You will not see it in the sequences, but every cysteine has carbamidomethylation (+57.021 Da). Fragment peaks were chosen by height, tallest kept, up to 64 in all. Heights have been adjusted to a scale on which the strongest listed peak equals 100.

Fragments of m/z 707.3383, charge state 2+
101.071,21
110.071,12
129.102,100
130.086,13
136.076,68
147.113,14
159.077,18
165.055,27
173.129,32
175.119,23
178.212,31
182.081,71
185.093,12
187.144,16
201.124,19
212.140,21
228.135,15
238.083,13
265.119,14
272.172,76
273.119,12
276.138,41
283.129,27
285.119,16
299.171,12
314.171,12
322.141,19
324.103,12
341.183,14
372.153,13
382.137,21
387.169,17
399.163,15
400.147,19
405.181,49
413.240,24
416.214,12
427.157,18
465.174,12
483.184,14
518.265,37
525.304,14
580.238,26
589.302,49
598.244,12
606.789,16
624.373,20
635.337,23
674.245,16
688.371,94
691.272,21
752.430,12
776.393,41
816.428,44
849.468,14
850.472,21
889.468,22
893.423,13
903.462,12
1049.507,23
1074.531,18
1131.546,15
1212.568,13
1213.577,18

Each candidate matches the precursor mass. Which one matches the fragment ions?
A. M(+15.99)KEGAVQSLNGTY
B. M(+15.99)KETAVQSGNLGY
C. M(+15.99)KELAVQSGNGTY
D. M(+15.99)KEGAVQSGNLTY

M(+15.99)KELAVQSGNGTY, option C. Tally of matched b and y ions: 6 for A, 3 for B, 12 for C and 5 for D.

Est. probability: 0.99
Marked peaks:
182.081  y1 +Y
283.129  y2 +T
598.244  y6
276.138  b2 +M(+15.99)K
405.181  b3 +E
518.265  b4 +L
589.302  b5 +A
688.371  b6 +V
816.428  b7 +Q
903.462  b8 +S
1074.531  b10 +GN
1131.546  b11 +G
265.119  y2-H2O
322.141  y3-H2O
580.238  y6-H2O
212.140  b2-CH4SO
341.183  b3-CH4SO
387.169  b3-H2O
525.304  b5-CH4SO
624.373  b6-CH4SO
752.430  b7-CH4SO
273.119  int. QSG
299.171  int. AVQ
314.171  int. ELA
413.240  int. ELAV
101.071  Imm-Q
136.076  Imm-Y